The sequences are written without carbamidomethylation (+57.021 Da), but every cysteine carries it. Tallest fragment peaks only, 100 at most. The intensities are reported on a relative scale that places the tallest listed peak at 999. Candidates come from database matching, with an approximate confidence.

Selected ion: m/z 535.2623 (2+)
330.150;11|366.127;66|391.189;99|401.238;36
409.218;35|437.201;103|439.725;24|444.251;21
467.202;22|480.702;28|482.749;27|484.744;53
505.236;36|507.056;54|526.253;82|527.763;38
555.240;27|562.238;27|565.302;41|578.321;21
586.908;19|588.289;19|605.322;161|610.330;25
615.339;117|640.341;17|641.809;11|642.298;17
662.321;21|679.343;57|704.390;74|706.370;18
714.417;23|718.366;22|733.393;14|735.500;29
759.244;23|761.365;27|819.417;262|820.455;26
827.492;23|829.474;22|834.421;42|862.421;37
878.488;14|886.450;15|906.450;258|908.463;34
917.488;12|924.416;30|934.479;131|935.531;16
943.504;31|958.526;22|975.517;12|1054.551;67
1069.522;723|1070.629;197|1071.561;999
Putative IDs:
#1 YSDVK[+86.0368]SER | 90%
Mods: hydroxyisobutyrylation on K5
Elemental formula: C45H72N12O18
Error: +1.2 ppm
Share of listed intensity explained: 23%
Protein's organism: Mus musculus
Order taken from the database: S6-R8
Peak annotations: 391.189 [y3]; 605.322 [y4]; 704.390 [y5]; 819.417 [y6]; 906.450 [y7]; 366.127 [b3]; 588.289 [y4-NH3]; 526.253 [prec-H2O^2]; 401.238 [internal VK[+86.0368]S]

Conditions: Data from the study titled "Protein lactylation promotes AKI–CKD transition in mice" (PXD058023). The sample was sourced from Mus musculus. Sample details: material: kidney. Proteins were subjected to digestion with trypsin. Instrument | timsTOF Pro. Multiply charged fragments may be listed at their singly charged m/z, since the data were charge-deconvoluted.